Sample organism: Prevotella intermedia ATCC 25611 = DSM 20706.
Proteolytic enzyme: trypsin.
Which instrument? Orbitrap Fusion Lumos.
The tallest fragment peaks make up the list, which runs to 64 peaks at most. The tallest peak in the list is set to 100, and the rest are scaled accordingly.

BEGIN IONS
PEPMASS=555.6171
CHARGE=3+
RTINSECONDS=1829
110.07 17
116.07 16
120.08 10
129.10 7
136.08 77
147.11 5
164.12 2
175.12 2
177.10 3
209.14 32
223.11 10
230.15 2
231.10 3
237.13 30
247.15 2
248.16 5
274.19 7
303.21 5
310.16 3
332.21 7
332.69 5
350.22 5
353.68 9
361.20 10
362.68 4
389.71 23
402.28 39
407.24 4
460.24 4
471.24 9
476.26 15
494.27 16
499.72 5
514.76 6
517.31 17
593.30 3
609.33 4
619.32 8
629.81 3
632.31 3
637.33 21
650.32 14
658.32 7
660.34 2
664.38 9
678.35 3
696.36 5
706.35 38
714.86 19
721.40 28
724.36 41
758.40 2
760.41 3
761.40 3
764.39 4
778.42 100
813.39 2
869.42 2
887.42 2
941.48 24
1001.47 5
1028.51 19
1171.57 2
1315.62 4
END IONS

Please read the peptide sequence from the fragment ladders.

For precursor m/z 555.6171 and charge 3+: neutral mass 1663.829 Da.

y series, C-terminal residue first, counted from water plus a proton (19.018):
y1 147.11: +128.09 = K
y2 303.21: +156.10 = R
y3 402.28: +99.07 = V
y4 517.31: +115.03 = D
y5 664.38: +147.07 = F
y6 721.40: +57.02 = G
y7 778.42: +57.02 = G
y8 941.48: +163.06 = Y
y9 1028.51: +87.03 = S
y10 1171.57: +143.06 = E(+14.02)
y12 1315.62: +144.05 = a gap that fits G + S (order open)
Gap between the last y ion and the whole peptide (MH+): 349.22 = a gap that this step does not resolve

Start at 1.007 (a proton) and follow the b series from the N-terminus:
b2 237.13: +236.12 = a gap that fits H + V (order open)
b3 350.22: +113.09 = L/I
b4 407.24: +57.02 = G
b5 494.27: +87.03 = S
b6 637.33: +143.06 = E(+14.02)
b7 724.36: +87.03 = S
b8 887.42: +163.06 = Y
b ion 1001.47: +114.05 = possibly N, or G + G

That gives (236.12 Da)LGSE[Methyl]SYGGFDVRK; these steps do not settle the rest. L = Leu or Ile.

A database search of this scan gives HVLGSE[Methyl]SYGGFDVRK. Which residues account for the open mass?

- HV: calculated 236.127, observed 236.12
Peptide mass: 1663.832 Da (calculated).

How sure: probable, 90%
Peak identities:
| m/z | ion |
|---|---|
| 110.07 | immonium H |
| 120.08 | immonium F |
| 129.10 | y1-H2O |
| 136.08 | immonium Y |
| 147.11 | y1 |
| 209.14 | a2 |
| 231.10 | internal SE[Methyl] |
| 237.13 | b2 |
| 303.21 | y2 |
| 310.16 | b6-H2O^2 |
| 332.21 | b3-H2O |
| 332.69 | y5^2 |
| 350.22 | b3 |
| 353.68 | b7-H2O^2 |
| 361.20 | y6^2 |
| 362.68 | b7^2 |
| 389.71 | y7^2 |
| 402.28 | y3 |
| 407.24 | b4 |
| 471.24 | y8^2 |
| 476.26 | b5-H2O |
| 494.27 | b5 |
| 514.76 | y9^2 |
| 517.31 | y4 |
| 609.33 | a6 |
| 619.32 | b6-H2O |
| 629.81 | y11^2 |
| 637.33 | b6 |
| 658.32 | y12^2 |
| 664.38 | y5 |
| 696.36 | a7 |
| 706.35 | b7-H2O |
| 714.86 | y13^2 |
| 721.40 | y6 |
| 724.36 | b7 |
| 760.41 | y7-H2O |
| 761.40 | y7-NH3 |
| 764.39 | y14^2 |
| 778.42 | y7 |
| 869.42 | b8-H2O |
| 887.42 | b8 |
| 941.48 | y8 |
| 1001.47 | b10 |
| 1028.51 | y9 |
| 1171.57 | y10 |
| 1315.62 | y12 |